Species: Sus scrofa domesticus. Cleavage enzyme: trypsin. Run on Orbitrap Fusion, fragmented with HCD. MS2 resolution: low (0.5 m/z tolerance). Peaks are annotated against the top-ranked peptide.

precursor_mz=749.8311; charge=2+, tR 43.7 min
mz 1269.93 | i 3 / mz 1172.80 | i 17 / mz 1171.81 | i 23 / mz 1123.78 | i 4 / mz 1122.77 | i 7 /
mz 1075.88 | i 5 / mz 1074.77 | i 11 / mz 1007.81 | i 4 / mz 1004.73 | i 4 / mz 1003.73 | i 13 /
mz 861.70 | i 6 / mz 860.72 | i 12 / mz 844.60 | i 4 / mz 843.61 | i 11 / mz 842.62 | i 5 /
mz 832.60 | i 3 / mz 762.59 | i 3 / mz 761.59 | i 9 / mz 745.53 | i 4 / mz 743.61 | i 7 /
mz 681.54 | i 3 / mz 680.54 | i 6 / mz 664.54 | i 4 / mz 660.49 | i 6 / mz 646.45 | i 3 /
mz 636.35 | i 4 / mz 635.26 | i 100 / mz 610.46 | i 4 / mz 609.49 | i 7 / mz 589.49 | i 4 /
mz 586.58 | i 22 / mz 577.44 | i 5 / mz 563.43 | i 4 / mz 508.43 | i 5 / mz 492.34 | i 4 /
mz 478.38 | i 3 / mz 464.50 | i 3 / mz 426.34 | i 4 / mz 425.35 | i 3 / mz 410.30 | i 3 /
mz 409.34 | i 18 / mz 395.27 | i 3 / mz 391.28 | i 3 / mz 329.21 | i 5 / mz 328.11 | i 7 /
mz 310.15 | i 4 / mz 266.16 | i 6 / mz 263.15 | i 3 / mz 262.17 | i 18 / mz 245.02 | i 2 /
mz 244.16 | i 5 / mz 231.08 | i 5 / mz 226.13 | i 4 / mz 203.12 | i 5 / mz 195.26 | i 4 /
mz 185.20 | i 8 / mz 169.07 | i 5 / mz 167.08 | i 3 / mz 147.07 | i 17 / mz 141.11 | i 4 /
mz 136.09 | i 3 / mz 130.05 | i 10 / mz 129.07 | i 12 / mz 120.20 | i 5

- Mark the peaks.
  147.07 is y(1); 262.17 is y(2); 409.34 is y(3); 508.43 is y(4); 609.49 is y(5); 680.54 is y(6); 843.61 is y(7); 1003.73 is y(8); 1074.77 is y(9); 1171.81 is y(10); 586.58 is y(10)^2+; 635.26 is y(11)^2+; 231.08 is b(2); 328.11 is b(3); 425.35 is b(4); 129.07 is y(1)-H2O; 391.28 is y(3)-H2O; 310.15 is b(3)-H2O; 478.38 is b(5)-H2O; 203.12 is a(2); 120.20 is imm. F; 136.09 is imm. Y; 410.30 is y(3) M+1; 681.54 is y(6) M+1; 844.60 is y(7) M+1; 1004.73 is y(8) M+1; 1075.88 is y(9) M+1; 1172.80 is y(10) M+1

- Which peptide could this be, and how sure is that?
  DDPPAC(+57.02)YATVFDK
Reliability: near certain
Other candidates: none

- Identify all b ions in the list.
  b2, b3 and b4.

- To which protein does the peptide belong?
  Albumin (A0A8D0Q3F1), residues 482 to 494; the same sequence is also encoded elsewhere (other genes: 11).